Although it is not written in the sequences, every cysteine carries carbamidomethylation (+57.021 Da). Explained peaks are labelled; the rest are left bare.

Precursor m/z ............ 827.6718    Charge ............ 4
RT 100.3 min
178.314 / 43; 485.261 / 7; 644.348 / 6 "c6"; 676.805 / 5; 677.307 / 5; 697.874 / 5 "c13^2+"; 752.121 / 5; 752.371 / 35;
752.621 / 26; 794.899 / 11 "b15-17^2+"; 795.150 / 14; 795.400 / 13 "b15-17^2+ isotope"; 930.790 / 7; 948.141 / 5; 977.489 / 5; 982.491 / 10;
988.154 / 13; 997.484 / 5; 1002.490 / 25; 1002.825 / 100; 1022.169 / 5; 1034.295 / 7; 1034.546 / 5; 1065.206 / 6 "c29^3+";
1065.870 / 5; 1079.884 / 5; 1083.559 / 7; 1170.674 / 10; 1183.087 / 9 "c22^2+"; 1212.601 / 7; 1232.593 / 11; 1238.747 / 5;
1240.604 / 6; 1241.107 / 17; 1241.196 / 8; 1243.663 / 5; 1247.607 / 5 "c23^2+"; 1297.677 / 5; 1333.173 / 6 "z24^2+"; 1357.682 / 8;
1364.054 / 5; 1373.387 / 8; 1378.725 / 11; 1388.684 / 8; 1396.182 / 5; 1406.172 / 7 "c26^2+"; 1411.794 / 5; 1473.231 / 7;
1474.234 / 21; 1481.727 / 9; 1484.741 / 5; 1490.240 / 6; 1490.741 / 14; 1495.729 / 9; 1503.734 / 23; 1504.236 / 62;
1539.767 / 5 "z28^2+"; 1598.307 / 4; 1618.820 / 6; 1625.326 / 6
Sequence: GREGVQKEDIPPADLSDQVPDTESETRILL - fairly high, 90%
Calculated monoisotopic mass: 3306.6579 Da | Bonds covered: 7 of 29 | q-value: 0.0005 | Protein's organism: Homo sapiens | Order not shown by the fragments: G1-R2, E3-Q6, K7-A13, D14-T22, S24-T26, R27-L29

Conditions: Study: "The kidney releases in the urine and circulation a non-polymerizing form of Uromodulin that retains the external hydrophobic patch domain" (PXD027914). Sample origin: Homo sapiens. Recorded for this sample: method: Orbitrap Fusion Lumos, chymotrypsin digest, EThcD. Digestion was done with chymotrypsin. Fragmented by EThcD.